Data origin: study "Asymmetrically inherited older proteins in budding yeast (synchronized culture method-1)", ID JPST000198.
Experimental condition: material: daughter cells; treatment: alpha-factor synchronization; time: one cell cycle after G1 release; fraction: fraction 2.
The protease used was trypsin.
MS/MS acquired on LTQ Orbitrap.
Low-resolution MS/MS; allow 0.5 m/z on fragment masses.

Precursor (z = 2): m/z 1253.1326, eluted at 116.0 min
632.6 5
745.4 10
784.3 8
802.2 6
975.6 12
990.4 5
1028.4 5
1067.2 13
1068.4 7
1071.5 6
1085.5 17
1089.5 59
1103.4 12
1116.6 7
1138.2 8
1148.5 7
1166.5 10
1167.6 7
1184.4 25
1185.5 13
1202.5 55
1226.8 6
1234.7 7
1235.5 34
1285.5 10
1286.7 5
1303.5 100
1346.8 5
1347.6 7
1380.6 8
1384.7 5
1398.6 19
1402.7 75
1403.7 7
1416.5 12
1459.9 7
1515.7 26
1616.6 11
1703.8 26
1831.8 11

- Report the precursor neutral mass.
  The m/z less the proton mass (1.00728), all multiplied by 2, is 2504.251 Da.

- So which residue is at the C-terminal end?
  It is lysine (K).

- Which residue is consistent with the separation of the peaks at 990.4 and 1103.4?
  The residue matching the gap of 113.0 is leucine or isoleucine (L/I), residue mass 113.1.

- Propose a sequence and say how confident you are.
  - TENSELQSTIVTLNTELENLEK | 99%

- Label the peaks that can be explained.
  y6 745.4; b7-18 784.3; b7 802.2; y8 975.6; b9 990.4; y18-18(2+) 1028.4; y9-18 1071.5; b10-18 1085.5; y9 1089.5; b10 1103.4; y20(2+) 1138.2; b11-18 or y10-18 1184.4; y10 or b11 1202.5; b12-18 or y11-18 1285.5; y11 1303.5; y12-18 1384.7; b13-18 1398.6; y12 1402.7; y12+i 1403.7; b13 1416.5; y13 1515.7; y14 1616.6; y15 1703.8; y16 1831.8